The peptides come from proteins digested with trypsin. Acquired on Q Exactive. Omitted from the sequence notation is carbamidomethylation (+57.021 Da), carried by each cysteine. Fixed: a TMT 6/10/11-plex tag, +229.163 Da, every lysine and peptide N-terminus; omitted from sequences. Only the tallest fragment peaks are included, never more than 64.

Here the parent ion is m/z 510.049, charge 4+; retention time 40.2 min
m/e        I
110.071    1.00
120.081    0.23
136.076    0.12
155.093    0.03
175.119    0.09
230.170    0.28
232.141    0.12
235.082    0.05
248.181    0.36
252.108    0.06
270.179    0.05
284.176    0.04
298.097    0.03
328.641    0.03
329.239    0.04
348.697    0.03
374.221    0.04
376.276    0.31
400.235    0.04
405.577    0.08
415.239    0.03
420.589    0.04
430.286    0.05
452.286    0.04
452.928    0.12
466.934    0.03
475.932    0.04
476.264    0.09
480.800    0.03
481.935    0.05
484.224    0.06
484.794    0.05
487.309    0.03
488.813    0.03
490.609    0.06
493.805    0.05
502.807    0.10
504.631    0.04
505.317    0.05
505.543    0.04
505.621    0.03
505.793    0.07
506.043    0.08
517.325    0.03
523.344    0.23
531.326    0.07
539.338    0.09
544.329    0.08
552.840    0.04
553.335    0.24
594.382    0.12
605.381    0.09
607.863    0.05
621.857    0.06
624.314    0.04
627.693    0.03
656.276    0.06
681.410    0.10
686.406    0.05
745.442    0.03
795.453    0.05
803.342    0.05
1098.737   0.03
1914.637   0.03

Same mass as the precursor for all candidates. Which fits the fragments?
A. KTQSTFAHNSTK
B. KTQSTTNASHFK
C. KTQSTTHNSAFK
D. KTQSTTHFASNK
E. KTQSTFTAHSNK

It is C, KTQSTTHNSAFK. b and y ions matched to peaks: 3 for A, 7 for B, 12 for C, 6 for D and 3 for E.

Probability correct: 0.99
Labelled peaks: H immonium = 110.071; F immonium = 120.081; cleaved tag = 230.170; internal HN = 252.108; y1 = 376.276; b4^2+ = 452.286; b8^3+ = 452.928; b9^3+ = 481.935; b5-H2O^2+ = 493.805; b5^2+ = 502.807; p-H2O^4+ = 505.543; b10^3+ = 505.621; p-NH3^4+ = 505.793; p-NH3^4+ isotope = 506.043; y2 = 523.344; b6-H2O^2+ = 544.329; b6^2+ = 553.335; y3 = 594.382; b7^2+ = 621.857; y4 = 681.410; y5 = 795.453